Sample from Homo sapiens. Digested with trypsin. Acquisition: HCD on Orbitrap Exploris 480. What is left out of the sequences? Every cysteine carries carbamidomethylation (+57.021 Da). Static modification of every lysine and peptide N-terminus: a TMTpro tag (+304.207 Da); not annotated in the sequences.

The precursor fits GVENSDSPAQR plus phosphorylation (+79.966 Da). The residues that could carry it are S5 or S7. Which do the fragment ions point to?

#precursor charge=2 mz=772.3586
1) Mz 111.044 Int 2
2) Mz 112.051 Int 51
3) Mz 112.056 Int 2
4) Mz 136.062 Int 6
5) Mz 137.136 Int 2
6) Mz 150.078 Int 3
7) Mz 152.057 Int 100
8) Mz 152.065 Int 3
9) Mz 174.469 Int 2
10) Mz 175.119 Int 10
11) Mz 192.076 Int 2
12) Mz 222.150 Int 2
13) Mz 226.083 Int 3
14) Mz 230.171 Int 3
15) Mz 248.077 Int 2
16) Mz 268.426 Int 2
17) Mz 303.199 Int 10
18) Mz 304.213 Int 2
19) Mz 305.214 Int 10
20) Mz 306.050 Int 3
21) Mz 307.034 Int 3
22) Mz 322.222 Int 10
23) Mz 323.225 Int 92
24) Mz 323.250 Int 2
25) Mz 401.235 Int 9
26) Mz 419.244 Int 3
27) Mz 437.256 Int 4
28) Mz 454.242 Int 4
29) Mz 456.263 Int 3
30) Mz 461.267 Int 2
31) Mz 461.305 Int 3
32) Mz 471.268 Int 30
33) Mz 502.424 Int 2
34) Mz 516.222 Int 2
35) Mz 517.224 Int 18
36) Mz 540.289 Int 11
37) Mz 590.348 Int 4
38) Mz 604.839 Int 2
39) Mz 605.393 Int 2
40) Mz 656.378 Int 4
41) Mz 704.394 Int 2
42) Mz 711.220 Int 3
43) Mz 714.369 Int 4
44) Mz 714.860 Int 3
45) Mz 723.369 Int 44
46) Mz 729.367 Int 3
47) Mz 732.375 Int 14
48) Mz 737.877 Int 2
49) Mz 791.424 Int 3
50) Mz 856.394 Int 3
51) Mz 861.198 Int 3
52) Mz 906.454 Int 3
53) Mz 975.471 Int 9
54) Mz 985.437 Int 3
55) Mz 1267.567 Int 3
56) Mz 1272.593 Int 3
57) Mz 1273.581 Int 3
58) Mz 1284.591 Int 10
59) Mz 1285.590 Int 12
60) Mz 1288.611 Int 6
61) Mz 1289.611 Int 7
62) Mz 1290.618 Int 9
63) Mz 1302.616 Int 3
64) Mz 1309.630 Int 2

Modified at S7: GVENSDS[Phospho]PAQR. The assignment to S7 agrees with b5 at 791.424 and b6 at 906.454, while the assignment to S5 does not.

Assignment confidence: 0.99
Fragment assignments:
ion	m/z
y1	175.119
y4	471.268
b2	461.305
b3	590.348
b4	704.394
b5	791.424
b6	906.454
y4-NH3	454.242
y5-H3PO4	540.289
y8-H3PO4	856.394
y9-H3PO4	985.437
b7-H3PO4	975.471
precursor-H3PO4^2+	723.369
intact tag	305.214